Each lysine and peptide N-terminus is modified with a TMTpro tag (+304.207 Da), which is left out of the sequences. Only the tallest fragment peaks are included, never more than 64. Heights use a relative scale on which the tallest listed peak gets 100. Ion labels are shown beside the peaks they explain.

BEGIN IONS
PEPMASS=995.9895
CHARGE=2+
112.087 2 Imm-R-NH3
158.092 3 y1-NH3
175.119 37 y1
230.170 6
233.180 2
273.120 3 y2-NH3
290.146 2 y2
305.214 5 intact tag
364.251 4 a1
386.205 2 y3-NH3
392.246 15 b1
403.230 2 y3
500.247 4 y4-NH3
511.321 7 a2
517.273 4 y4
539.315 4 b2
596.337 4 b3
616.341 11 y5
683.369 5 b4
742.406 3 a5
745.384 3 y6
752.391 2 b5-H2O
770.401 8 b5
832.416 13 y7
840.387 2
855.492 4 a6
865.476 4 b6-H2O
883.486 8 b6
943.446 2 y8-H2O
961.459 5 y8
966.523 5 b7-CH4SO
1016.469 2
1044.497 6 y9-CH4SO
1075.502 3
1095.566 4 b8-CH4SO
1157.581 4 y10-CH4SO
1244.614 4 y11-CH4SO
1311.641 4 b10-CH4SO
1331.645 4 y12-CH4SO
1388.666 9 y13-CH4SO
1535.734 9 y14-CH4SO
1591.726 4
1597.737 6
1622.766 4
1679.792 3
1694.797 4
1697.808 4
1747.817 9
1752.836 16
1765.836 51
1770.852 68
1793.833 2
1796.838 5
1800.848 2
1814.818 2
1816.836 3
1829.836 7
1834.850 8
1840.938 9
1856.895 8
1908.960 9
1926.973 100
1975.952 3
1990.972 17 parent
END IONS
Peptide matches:
#1 SFGSSLM(ox)ESEVNLDR [confident, 99%]
Matched intensity: 40%
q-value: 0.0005
Protein: Dystrophin (DMD, P11532)
Residues: 329-343
Taxon: Homo sapiens
Precursor neutral mass: 1989.964 Da
Residues whose order the peaks leave open: none

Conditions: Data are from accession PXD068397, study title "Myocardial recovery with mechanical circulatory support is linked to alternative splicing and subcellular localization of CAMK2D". The sample was taken from Homo sapiens. The digestion used trypsin. Spectra from Q Exactive HF-X. Fragment peaks have been charge-reduced to 1+ wherever their charge could be determined.